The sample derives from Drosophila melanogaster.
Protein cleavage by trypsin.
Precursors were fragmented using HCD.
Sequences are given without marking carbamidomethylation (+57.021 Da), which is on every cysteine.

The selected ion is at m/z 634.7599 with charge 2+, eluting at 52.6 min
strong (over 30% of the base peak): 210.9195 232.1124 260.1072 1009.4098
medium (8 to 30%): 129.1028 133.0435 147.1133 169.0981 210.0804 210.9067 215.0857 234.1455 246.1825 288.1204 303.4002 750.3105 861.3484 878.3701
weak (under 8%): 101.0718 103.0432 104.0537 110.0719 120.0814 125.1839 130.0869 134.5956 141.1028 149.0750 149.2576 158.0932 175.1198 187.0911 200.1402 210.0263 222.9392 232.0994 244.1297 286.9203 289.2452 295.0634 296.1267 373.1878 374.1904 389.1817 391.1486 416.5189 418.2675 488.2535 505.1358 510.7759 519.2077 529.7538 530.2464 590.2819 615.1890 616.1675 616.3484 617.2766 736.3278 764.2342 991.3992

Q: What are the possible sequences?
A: CVMQCNDDVK - 99%

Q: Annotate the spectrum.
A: 101.0718 = imm(Q) | 104.0537 = imm(M) | 129.1028 = y1-H2O | 130.0869 = y1-NH3 | 133.0435 = a1 | 147.1133 = y1 | 232.1124 = a2 | 246.1825 = y2 | 260.1072 = b2 | 391.1486 = b3 | 505.1358 = internal-CNDD | 519.2077 = b4 | 590.2819 = y5 | 750.3105 = y6 | 861.3484 = y7-NH3 | 878.3701 = y7 | 991.3992 = y8-H2O | 1009.4098 = y8

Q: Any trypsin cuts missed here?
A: There are none.